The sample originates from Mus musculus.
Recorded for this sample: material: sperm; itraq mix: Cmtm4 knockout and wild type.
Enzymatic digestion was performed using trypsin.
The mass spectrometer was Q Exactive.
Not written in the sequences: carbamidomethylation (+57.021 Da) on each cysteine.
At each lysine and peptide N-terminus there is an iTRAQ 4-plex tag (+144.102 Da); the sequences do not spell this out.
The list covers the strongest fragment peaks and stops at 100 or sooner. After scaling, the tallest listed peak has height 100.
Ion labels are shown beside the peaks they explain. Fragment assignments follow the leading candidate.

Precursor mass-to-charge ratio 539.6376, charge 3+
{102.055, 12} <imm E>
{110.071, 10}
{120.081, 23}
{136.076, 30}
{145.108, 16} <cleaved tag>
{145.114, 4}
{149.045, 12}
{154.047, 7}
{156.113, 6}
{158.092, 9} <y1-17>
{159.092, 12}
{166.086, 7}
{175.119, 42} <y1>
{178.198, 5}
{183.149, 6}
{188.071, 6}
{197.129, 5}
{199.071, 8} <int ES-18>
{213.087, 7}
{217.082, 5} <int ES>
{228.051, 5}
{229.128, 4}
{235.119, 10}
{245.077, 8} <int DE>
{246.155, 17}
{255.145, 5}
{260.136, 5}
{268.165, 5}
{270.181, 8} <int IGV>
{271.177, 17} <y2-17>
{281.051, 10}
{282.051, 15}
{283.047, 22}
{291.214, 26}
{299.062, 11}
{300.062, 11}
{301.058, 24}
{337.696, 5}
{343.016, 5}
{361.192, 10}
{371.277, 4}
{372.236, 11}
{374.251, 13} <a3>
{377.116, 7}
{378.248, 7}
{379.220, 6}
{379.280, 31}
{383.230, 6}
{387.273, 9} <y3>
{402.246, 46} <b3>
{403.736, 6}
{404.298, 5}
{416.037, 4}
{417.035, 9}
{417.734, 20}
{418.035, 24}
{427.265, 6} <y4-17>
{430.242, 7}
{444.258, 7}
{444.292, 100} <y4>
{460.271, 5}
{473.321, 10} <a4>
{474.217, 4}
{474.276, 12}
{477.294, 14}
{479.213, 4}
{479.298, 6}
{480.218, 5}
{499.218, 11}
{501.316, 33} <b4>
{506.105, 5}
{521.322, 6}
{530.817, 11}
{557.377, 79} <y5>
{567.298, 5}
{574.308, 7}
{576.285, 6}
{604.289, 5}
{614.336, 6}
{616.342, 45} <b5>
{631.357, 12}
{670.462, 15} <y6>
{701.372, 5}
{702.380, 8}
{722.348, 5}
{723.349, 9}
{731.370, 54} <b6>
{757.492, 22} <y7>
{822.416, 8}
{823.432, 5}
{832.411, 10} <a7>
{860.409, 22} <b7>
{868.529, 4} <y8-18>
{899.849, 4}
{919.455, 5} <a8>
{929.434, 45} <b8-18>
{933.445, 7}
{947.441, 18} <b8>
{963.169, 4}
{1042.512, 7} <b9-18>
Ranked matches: {"GSLVDDESLIGVLR": 0.99}
PTMs: only the fixed ones; Calculated monoisotopic mass: 1615.8903 Da; Precursor mass error: +0.4 ppm; Matched intensity: 50%; Cleavages seen: 10 of 13; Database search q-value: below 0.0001; Protein: Dynein axonemal heavy chain 8 (Dnah8, Q91XQ0); Protein positions: 3879-3892; Organism: Mus musculus; Order not fixed by the main ion series: G1-L3, V12-L13